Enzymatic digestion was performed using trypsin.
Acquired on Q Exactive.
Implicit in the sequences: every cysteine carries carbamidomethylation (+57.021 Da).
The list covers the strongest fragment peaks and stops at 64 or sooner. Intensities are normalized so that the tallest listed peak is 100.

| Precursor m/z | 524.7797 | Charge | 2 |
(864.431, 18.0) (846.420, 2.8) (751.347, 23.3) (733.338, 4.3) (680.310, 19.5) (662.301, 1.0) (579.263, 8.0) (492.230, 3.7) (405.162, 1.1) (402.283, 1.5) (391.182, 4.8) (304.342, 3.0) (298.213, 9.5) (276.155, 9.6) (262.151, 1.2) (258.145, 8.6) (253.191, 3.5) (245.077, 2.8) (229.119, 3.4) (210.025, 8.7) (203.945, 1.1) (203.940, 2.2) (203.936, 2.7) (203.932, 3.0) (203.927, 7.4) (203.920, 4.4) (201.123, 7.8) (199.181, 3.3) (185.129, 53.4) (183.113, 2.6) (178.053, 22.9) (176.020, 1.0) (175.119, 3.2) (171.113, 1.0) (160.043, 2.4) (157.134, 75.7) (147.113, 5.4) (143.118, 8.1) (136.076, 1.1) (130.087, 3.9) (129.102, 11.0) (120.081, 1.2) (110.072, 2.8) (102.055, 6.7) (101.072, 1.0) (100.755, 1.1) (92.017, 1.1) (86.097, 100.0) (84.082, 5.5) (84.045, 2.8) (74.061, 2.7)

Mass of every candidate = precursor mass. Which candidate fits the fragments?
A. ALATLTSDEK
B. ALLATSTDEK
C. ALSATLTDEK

Answer: B
Totals of matched b and y ions: 6 for A, 10 for B and 6 for C.

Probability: 0.99
Assigned peaks:
mz,ion
147.113,y1 +K
276.155,y2 +E
391.182,y3 +D
492.230,y4 +T
579.263,y5 +S
680.310,y6 +T
751.347,y7 +A
864.431,y8 +L
185.129,b2 +AL
298.213,b3 +L
129.102,y1-H2O
130.087,y1-NH3
258.145,y2-H2O
662.301,y6-H2O
733.338,y7-H2O
846.420,y8-H2O
157.134,a2
245.077,DE internal
405.162,TSTD internal
74.061,immonium T
84.045,immonium E-H2O
84.082,immonium K-NH3
86.097,immonium L/I
102.055,immonium E